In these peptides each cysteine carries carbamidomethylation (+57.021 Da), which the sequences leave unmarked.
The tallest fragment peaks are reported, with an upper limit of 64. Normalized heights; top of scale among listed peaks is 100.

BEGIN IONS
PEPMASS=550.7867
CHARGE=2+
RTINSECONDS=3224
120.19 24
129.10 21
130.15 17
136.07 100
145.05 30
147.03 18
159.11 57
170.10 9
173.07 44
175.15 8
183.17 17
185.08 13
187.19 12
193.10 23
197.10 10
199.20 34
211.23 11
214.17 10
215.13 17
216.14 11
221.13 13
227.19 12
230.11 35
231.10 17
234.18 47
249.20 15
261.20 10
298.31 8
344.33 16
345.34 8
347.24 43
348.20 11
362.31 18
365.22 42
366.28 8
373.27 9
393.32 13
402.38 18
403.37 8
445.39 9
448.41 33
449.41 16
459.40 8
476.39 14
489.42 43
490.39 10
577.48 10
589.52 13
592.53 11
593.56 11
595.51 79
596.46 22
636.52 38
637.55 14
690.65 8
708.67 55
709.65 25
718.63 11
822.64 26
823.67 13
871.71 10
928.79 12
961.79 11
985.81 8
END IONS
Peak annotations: 136.07 imm. Y | 595.51 y5 | 708.67 y6 | 234.18 y2 | 173.07 b2 | 347.24 y3 | 365.22 a4 | 230.11 b3 | 448.41 y4 | 145.05 a2 | 709.65 y6 13C | 120.19 imm. F | 596.46 y5 13C | 129.10 y1-18 | 147.03 y1 | 393.32 b4 | 871.71 y7 | 298.31 y5^2 | 985.81 y9
Top candidate: N[+0.9840]GGYIFTLSK
Reliability: secure, 98%
Next best: -
Modified residues: deamidation on N1; Error: +3.5 ppm; Cleavages seen: 9 of 9

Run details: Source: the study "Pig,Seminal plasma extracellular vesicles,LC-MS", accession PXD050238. Sampled organism(s): Sus scrofa domesticus. Sample details: strain: Yorkshire; material: seminal plasma extracellular vesicles; extract: ultracentrifugation-isolated vesicles, urea lysis, FASP trypsin digest. Proteins were subjected to digestion with trypsin. The measurements used Orbitrap Fusion as the mass spectrometer and HCD for fragmentation. The fragment scans are low resolution (about ±0.5 m/z).